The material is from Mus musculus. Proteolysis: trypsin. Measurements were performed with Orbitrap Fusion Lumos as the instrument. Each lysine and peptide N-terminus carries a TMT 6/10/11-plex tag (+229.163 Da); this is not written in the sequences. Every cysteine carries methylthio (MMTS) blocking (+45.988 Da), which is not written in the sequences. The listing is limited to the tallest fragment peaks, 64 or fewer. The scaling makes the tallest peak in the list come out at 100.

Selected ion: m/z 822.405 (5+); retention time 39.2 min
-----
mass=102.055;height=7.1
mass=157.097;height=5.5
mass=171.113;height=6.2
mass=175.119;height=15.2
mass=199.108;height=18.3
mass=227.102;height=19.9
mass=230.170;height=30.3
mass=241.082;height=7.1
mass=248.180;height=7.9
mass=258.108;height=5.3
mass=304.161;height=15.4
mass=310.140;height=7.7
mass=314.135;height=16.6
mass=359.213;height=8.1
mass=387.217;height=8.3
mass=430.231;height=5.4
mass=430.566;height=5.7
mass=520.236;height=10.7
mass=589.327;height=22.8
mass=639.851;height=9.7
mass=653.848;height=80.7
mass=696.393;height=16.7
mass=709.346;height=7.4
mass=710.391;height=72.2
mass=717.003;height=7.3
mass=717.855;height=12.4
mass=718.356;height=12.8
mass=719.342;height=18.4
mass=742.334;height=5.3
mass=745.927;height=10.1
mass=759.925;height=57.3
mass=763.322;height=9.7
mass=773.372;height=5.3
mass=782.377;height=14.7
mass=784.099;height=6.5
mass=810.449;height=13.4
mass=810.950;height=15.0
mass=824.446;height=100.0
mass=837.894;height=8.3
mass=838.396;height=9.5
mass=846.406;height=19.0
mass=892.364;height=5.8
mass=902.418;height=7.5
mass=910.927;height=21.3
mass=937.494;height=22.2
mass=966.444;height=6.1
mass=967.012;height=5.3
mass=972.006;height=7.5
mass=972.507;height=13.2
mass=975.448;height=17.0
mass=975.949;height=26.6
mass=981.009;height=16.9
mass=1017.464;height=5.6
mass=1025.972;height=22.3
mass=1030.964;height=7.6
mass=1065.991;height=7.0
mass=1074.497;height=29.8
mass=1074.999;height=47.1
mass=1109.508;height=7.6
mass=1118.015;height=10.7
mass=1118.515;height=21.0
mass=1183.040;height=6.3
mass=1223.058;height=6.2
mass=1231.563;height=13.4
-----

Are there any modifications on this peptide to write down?
None.

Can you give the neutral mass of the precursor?
First m/z − 1.00728, then × 5: 4106.989 Da.

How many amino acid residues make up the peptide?
It has 30 residues.

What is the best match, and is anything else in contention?
ETGSDTKELVEPESPTEEQEQGKENESEER (0.99)

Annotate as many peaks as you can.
{"824.45": "b11²⁺", "653.85": "b8²⁺", "710.39": "b9²⁺", "759.93": "b10²⁺", "1075.00": "y16²⁺ iso1", "230.17": "cleaved tag", "1074.50": "y16²⁺", "975.95": "y14²⁺ iso1", "589.33": "b7²⁺", "1025.97": "y15²⁺", "937.49": "b13²⁺", "910.93": "y13²⁺", "1118.52": "y17²⁺ iso1", "227.10": "int(EP)", "846.41": "y12²⁺", "719.34": "b5", "199.11": "int(PT)", "975.45": "y14²⁺", "981.01": "b14²⁺", "314.14": "int(PES)", "304.16": "y2", "175.12": "y1", "782.38": "y11²⁺", "972.51": "b14-H2O²⁺ iso1", "718.36": "y10²⁺ iso1", "717.86": "y10²⁺", "1118.02": "y17²⁺", "520.24": "y4", "763.32": "y6", "838.40": "y12-NH3²⁺ iso1", "837.89": "y12-NH3²⁺", "359.21": "b1", "1109.51": "y17-NH3²⁺", "902.42": "y13-NH3²⁺", "972.01": "b14-H2O²⁺", "709.35": "y10-NH3²⁺", "102.06": "imm E", "1065.99": "y16-NH3²⁺", "171.11": "int(PT-CO)", "966.44": "y14-H2O²⁺", "892.36": "y7", "1017.46": "y15-NH3²⁺", "773.37": "y11-H2O²⁺", "258.11": "int(EQ)"}

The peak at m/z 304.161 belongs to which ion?
m/z 304.161 represents y2, namely the last 2 residues (ER), charge 1+.

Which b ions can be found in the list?
b1, b5, b7, b8, b9, b10, b11, b13 and b14.